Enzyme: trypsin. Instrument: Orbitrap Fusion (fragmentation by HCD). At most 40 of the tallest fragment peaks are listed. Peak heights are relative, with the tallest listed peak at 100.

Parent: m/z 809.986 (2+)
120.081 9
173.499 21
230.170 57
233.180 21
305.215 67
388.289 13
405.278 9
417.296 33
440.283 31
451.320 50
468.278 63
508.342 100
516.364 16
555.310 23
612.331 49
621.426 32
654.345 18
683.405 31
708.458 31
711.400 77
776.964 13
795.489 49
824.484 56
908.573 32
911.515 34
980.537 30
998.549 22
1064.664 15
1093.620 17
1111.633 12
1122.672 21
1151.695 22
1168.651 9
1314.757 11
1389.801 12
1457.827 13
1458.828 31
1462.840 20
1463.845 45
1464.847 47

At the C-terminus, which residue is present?
K = lysine.

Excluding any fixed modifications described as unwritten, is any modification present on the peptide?
Yes, the peptide carries a TMTpro tag on the N-terminus and a TMTpro tag on K10.

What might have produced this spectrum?
(tmtpro)-YSGVLSSIGK(tmtpro) (99%)

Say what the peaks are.
tag ion 305.215 | a1 440.283 | y1 451.320 | b1 468.278 | y2 508.342 | b2 555.310 | b3 612.331 | y3 621.426 | a4 683.405 | y4 708.458 | b4 711.400 | y5 795.489 | b5 824.484 | y6 908.573 | b6 911.515 | b7-H2O 980.537 | b7 998.549 | y8 1064.664 | b8-H2O 1093.620 | b8 1111.633 | y9 1151.695 | b9 1168.651

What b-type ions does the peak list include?
b1, b2, b3, b4, b5, b6, b7, b8 and b9.

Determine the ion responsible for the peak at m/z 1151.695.
At m/z 1151.695 the ion is y9, which denotes the last 9 residues (SGVLSSIGK), charge 1+.